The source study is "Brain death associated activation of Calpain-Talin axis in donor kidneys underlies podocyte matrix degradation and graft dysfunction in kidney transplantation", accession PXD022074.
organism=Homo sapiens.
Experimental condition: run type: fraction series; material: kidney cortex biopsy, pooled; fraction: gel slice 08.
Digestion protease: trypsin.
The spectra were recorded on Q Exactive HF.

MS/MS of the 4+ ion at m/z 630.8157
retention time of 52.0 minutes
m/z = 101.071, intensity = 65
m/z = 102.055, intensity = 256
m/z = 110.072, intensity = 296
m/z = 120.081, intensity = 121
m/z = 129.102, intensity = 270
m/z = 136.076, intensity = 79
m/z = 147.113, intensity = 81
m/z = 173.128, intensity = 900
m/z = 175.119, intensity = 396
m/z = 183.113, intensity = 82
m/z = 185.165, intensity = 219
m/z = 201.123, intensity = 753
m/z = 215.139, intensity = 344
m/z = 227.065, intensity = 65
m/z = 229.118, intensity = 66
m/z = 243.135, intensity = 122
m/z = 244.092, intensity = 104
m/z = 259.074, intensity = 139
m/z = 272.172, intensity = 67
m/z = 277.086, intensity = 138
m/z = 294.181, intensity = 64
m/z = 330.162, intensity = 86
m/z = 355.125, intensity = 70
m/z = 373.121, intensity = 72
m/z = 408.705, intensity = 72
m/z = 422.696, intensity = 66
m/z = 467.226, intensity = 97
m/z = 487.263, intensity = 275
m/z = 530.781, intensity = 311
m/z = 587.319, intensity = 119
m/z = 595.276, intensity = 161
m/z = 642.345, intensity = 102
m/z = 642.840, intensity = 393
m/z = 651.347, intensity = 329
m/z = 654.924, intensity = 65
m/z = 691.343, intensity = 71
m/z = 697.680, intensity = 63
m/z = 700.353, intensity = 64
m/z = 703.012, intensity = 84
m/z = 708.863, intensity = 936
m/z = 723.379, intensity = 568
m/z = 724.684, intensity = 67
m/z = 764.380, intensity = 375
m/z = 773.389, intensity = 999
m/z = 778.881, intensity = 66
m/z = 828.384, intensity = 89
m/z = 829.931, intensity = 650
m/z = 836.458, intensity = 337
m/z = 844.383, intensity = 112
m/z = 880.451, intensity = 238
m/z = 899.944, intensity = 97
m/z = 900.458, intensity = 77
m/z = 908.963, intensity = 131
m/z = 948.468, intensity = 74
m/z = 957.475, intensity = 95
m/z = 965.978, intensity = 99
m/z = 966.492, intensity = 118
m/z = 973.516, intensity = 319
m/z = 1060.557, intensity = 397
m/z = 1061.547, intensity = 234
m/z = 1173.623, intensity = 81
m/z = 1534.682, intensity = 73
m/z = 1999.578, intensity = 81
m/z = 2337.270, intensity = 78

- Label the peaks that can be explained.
  175.119 → y1 +R
467.226 → y3 +YE
595.276 → y4 +Q
723.379 → y5 +K
836.458 → y6 +L
973.516 → y7 +H
487.263 → y7^2+
1060.557 → y8 +S
530.781 → y8^2+
1173.623 → y9 +L
587.319 → y9^2+
651.347 → y10^2+ +Q
708.863 → y11^2+ +D
773.389 → y12^2+ +E
829.931 → y13^2+ +L
880.451 → y14^2+ +T
908.963 → y15^2+ +G
965.978 → y16^2+ +N
201.123 → b2 +IS
642.345 → y10-H2O^2+
642.840 → y10-NH3^2+
700.353 → y11-NH3^2+
764.380 → y12-H2O^2+
899.944 → y15-H2O^2+
900.458 → y15-NH3^2+
183.113 → b2-H2O
844.383 → b8-H2O
957.475 → b9-H2O
173.128 → a2
215.139 → internal-TL
243.135 → internal-IE
244.092 → internal-DQ
259.074 → internal-EM[Oxidation]-H2O
277.086 → internal-EM[Oxidation]
101.071 → immonium Q
102.055 → immonium E
110.072 → immonium H
136.076 → immonium Y

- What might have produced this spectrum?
  1) ISIEM[Oxidation]NGTLEDQLSHLKQYER, confident, 99%

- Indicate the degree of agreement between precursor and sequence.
  Calculated m/z: 630.8154; error: +0.4 ppm.

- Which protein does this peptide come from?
  Alpha-actinin-4 (ACTN4, O43707), residues 675 to 695.

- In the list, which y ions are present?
  y1, y3, y4, y5, y6, y7, y8, y9, y10, y11, y12, y13, y14, y15 and y16.